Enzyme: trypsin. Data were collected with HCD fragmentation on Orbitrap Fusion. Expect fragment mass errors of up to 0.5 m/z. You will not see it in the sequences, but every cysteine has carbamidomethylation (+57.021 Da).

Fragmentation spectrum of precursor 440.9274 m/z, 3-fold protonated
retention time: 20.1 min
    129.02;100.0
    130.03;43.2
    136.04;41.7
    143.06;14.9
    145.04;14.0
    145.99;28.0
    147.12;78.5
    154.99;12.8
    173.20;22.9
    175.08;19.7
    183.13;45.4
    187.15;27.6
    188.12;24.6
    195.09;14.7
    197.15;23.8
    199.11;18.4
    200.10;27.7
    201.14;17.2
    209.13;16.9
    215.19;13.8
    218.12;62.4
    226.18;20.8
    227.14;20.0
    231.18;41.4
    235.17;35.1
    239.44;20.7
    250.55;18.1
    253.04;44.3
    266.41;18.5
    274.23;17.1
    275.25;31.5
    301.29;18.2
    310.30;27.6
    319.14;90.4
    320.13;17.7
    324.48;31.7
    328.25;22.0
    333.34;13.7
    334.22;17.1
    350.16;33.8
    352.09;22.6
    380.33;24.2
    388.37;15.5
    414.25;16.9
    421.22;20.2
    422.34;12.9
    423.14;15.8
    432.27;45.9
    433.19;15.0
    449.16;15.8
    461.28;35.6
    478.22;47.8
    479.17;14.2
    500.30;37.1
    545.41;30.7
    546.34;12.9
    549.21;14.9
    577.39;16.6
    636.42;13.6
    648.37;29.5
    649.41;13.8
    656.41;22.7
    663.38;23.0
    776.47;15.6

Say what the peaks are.
147.12 -> y1 +K; 218.12 -> y2 +A; 319.14 -> y3 +T; 432.27 -> y4 +I; 545.41 -> y5 +L; 226.18 -> b2 +KP; 478.22 -> b4 +HD; 577.39 -> b5 +V; 648.37 -> b6 +A; 324.48 -> b6++; 776.47 -> b7 +Q; 129.02 -> y1-H2O; 200.10 -> y2-H2O; 414.25 -> y4-H2O; 209.13 -> b2-NH3; 433.19 -> y4 iso1; 479.17 -> b4 iso1; 546.34 -> y5 iso1; 649.41 -> b6 iso1

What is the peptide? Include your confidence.
  KPHDVAQLITAK (prob. 0.99)

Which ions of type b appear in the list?
b2, b4, b5, b6 and b7.

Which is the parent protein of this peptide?
ADAM metallopeptidase domain 28 (ADAM28, A0A0B8S0C4), residues 289 to 300.

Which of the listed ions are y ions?
y1, y2, y3, y4 and y5.

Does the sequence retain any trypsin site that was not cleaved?
No, none.